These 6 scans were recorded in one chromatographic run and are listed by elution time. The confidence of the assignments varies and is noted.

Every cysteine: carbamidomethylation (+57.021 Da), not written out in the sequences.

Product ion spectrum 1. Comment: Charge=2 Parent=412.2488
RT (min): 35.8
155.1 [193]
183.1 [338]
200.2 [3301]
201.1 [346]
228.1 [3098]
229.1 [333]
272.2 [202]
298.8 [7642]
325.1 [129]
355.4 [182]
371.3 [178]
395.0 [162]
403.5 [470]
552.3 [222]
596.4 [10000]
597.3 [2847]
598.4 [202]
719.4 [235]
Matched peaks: 200.2 -> a2; 228.1 -> b2; 272.2 -> y2; 298.8 -> y5++; 371.3 -> y3; 552.3 -> b5; 596.4 -> y5; 597.3 -> y5 isotope
Best hit: NIPQVPR (confidence 50%) / NLPQVPR (confidence 50%)
The sequence fits with Ile and with Leu.

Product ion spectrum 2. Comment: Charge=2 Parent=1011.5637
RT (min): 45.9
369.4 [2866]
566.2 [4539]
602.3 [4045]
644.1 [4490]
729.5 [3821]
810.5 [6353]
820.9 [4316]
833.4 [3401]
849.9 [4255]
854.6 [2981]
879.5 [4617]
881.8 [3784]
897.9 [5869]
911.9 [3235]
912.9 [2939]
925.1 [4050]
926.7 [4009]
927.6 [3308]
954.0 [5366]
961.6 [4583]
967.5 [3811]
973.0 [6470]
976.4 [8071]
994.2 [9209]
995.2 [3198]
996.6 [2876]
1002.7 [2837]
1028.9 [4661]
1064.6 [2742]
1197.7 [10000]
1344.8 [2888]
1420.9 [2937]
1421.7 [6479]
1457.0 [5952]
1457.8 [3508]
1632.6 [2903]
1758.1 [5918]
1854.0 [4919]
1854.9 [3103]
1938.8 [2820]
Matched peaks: 566.2 -> b5; 810.5 -> y14++; 881.8 -> b16++; 976.4 -> y17++; 1002.7 -> precursor-H2O++; 1457.0 -> y13; 1854.0 -> y16; 1854.9 -> y16 isotope
Best hit: APPHYIFAAEQRPLIGNK (confidence 90%)

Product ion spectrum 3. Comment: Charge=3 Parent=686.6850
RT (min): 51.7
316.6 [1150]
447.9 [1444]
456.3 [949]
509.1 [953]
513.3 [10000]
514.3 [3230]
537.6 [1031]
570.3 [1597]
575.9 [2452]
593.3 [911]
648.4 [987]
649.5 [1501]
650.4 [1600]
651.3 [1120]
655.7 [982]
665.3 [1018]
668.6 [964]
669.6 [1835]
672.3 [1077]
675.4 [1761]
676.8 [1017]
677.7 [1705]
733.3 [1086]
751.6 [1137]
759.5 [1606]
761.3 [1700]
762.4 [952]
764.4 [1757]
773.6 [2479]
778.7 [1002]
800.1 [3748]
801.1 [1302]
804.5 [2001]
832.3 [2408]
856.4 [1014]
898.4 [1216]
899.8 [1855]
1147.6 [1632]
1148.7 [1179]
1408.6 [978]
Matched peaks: 456.3 -> y8++; 513.3 -> y5; 514.3 -> y5 isotope; 537.6 -> y14+++; 575.9 -> y15+++; 650.4 -> y6; 733.3 -> b6; 764.4 -> y7; 773.6 -> b13++; 1147.6 -> b10; 1148.7 -> b10 isotope; 1408.6 -> b12
Best hit: AFDDRQVTVDFNHPLAGR (confidence 90%)

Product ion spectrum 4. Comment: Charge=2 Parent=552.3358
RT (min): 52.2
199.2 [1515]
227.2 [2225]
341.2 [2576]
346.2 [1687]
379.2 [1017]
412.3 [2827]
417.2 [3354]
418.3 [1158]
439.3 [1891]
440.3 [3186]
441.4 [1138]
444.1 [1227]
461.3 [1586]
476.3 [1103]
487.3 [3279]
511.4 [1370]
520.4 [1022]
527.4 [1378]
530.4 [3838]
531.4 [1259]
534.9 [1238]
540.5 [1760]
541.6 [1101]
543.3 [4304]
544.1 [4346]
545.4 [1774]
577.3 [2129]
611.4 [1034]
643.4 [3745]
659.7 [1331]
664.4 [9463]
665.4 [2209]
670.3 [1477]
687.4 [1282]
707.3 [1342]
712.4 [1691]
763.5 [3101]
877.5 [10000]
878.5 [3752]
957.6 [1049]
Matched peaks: 199.2 -> a2; 227.2 -> b2; 341.2 -> b3; 412.3 -> a4; 439.3 -> y8++; 440.3 -> b4; 441.4 -> b4 isotope; 527.4 -> b5; 543.3 -> precursor-H2O++; 577.3 -> y5; 664.4 -> y6; 665.4 -> y6 isotope; 763.5 -> y7; 877.5 -> y8; 878.5 -> y8 isotope; 957.6 -> b9
Best hit: LLNVSAM(+15.99)VLK (confidence 99%)

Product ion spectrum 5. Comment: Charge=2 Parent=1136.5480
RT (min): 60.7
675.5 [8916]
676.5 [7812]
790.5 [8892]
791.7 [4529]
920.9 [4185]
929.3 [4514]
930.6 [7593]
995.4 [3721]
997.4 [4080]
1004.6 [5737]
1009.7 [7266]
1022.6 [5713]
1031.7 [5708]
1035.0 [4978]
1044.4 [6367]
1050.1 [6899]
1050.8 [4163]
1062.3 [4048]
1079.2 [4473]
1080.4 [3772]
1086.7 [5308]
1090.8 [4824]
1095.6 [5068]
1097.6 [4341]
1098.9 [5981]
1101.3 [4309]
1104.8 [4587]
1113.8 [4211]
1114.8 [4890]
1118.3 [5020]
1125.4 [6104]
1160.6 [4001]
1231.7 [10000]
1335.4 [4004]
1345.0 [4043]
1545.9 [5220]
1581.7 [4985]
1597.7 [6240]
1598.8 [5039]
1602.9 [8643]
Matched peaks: 675.5 -> y4; 790.5 -> y5; 791.7 -> y5 isotope; 929.3 -> b8; 1031.7 -> y7; 1597.7 -> b14; 1598.8 -> b14 isotope
Best hit: TSHTEDEELAQIKDWWQR (confidence 90%)

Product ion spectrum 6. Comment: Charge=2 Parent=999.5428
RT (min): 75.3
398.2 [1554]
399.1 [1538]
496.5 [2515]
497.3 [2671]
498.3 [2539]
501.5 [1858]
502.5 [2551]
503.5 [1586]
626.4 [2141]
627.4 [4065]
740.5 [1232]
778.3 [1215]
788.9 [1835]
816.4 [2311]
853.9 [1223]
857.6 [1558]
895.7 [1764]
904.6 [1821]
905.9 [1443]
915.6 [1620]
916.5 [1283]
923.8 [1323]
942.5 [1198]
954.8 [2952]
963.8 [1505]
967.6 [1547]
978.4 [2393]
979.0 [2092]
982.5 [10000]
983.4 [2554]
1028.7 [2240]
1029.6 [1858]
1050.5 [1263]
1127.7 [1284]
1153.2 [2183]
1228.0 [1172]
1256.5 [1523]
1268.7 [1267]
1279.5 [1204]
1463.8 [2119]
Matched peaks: 816.4 -> y8; 915.6 -> y9; 1028.7 -> y10; 1029.6 -> y10 isotope; 1127.7 -> y11
Best hit: VDGQAGTLEVLVDAAELAAR (confidence 90%)

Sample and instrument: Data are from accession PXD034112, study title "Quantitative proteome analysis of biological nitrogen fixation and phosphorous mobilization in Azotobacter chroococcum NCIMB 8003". Recorded for this sample: organism: Azotobacter chroococcum; strain: NCIMB 8003; material: cells. Digestion was done with trypsin. Fragmentation was carried out by CID, with Orbitrap Fusion as the instrument. Fragments were measured at unit resolution, so match them within 0.5 m/z.